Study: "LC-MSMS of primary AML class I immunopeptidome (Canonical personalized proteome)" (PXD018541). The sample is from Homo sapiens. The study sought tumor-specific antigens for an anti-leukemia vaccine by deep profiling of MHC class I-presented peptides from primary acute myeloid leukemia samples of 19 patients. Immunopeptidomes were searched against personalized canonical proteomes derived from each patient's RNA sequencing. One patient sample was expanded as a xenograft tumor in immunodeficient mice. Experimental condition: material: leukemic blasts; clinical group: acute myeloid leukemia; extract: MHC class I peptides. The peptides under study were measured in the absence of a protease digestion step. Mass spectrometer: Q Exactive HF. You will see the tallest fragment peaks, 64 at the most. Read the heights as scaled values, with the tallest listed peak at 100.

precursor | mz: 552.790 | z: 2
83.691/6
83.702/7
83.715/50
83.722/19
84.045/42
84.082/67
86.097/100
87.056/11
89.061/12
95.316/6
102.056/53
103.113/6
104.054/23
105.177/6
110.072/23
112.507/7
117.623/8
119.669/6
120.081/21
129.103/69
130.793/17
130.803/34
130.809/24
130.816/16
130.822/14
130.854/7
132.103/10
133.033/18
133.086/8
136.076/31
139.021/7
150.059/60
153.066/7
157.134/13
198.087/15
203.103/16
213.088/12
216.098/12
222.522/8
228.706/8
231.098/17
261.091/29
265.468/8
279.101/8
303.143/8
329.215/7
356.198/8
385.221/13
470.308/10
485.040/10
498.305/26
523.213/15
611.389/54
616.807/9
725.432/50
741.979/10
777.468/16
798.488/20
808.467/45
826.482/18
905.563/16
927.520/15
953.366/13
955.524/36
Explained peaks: [(150.059, "y(1)"), (279.101, "y(2)"), (385.221, "b(3)"), (498.305, "b(4)"), (611.389, "b(5)"), (725.432, "b(6)"), (826.482, "b(7)"), (955.524, "b(8)"), (261.091, "y(2)-H2O"), (808.467, "b(7)-H2O"), (470.308, "a(4)"), (798.488, "a(7)"), (84.045, "imm E-H2O"), (86.097, "imm L/I"), (87.056, "imm N"), (102.056, "imm E"), (104.054, "imm M")]
Peptide call: LRDLINTEM
Estimated confidence: 0.99
Other possibilities: none found
Calculated mass: 1103.5645 Da | Explained intensity: 45% | Cleavages seen: 6 of 8 | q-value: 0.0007 | Order taken from the database: L1-D3